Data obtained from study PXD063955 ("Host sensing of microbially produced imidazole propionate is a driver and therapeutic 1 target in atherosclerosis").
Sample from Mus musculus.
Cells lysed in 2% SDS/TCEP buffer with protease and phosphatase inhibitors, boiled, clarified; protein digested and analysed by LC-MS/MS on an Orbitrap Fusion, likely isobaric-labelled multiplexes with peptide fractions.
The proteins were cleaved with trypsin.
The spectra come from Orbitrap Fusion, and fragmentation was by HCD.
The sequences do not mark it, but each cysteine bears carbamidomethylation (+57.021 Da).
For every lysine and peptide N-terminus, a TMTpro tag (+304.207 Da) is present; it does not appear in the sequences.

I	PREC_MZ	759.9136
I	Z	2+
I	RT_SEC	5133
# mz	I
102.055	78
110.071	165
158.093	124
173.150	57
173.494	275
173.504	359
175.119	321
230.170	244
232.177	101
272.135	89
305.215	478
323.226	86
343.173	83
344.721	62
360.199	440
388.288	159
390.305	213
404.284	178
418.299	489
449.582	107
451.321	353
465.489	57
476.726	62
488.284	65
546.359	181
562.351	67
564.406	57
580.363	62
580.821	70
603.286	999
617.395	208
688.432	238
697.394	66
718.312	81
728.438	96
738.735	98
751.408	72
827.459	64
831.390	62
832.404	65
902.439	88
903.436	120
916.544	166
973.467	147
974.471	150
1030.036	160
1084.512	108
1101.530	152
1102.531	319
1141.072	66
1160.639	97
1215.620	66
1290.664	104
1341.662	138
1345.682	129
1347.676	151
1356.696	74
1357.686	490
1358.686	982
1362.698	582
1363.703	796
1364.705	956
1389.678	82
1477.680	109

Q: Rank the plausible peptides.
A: LQAALDNEAGGR (confidence 0.99)

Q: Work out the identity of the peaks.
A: 175.119 = y1, 360.199 = y4, 603.286 = y6, 718.312 = y7, 831.390 = y8, 902.439 = y9, 973.467 = y10, 1101.530 = y11, 418.299 = b1, 546.359 = b2, 617.395 = b3, 688.432 = b4, 916.544 = b6, 158.093 = y1-NH3, 272.135 = y3-NH3, 343.173 = y4-NH3, 1084.512 = y11-NH3, 390.305 = a1, 751.408 = precursor-NH3^2, 102.055 = immonium E, 305.215 = cleaved tag, 974.471 = y10 13C

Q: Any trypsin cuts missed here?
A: None.

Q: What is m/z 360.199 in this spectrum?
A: The peak at m/z 360.199 comes from y4, that is, the last 4 residues (AGGR), charge 1+.

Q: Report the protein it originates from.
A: Heterogeneous nuclear ribonucleoprotein U (Hnrnpu, Q8VEK3), residues 38 to 49.